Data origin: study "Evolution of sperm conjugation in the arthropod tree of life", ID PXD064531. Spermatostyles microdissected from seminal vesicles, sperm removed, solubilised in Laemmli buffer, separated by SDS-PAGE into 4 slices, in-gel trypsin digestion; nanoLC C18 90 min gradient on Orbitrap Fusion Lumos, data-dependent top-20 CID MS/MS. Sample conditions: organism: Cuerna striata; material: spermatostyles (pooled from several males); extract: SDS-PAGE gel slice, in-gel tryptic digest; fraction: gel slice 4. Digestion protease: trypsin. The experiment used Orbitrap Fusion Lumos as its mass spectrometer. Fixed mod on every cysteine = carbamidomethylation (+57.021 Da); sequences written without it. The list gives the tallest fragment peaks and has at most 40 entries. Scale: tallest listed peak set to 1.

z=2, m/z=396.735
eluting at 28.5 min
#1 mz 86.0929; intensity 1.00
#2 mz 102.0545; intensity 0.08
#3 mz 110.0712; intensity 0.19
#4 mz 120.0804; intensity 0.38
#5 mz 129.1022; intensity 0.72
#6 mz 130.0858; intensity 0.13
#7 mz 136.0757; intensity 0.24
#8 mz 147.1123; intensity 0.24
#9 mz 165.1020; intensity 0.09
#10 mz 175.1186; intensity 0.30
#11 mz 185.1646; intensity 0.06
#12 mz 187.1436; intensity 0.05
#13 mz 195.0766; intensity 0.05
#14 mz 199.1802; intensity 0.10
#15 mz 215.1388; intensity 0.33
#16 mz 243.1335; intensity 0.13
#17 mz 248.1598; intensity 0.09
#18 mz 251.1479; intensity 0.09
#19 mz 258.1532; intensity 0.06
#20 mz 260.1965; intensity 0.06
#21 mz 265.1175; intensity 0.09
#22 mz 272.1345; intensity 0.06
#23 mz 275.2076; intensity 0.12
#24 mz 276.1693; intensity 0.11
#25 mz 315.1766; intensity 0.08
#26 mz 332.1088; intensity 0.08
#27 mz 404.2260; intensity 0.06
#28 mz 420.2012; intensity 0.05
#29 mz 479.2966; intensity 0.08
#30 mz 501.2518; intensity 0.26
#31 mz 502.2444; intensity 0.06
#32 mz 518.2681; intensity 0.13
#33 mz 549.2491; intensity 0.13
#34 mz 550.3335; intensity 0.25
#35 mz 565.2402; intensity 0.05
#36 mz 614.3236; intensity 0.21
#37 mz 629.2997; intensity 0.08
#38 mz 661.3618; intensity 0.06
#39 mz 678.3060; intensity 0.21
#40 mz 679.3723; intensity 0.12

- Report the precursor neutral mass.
  M = (m/z − 1.00728) × 2 = 791.455 Da.

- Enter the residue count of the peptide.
  A total of 7 residues.

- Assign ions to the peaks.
  102.0545: immonium E, 120.0804: immonium F, 129.1022: y1-H2O, 130.0858: y1-NH3, 147.1123: y1, 215.1388: a2, 243.1335: b2, 275.2076: y2, 404.2260: int AGFK, 479.2966: y4, 550.3335: y5, 661.3618: y6-H2O, 679.3723: y6

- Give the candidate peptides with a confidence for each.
  LEAGFKK
Reliability: high, 99%

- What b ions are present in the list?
  b2.

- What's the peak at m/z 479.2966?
  m/z 479.2966 is due to y4, that is, the last 4 residues (GFKK), charge 1+.